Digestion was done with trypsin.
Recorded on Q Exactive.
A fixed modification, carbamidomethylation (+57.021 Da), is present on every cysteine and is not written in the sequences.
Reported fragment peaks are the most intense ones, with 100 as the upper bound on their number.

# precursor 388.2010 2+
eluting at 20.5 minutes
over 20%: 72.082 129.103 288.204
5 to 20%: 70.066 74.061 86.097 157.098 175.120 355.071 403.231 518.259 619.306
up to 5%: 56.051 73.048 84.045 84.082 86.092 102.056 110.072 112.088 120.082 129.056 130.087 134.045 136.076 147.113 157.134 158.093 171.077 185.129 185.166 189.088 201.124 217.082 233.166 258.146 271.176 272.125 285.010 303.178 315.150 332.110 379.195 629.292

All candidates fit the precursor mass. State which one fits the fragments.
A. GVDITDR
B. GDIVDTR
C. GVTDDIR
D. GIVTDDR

GVTDDIR, option C. b and y ion matches: 4 for A, 1 for B, 7 for C and 1 for D.

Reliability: 98%
Peak assignments:
ion	m/z
y1+	175.12
y2+	288.20
y3+	403.23
y4+	518.26
y5+	619.31
b2+	157.10
b3+	258.15
y1-NH3+	158.09
y2-NH3+	271.18
a2+	129.10
precursor-H2O++	379.20
TD-CO internal	189.09
VT internal	201.12
TD internal	217.08
TDD internal	332.11
Imm-V	72.08
Imm-T	74.06
Imm-L/I	86.10
Imm-R-NH3	112.09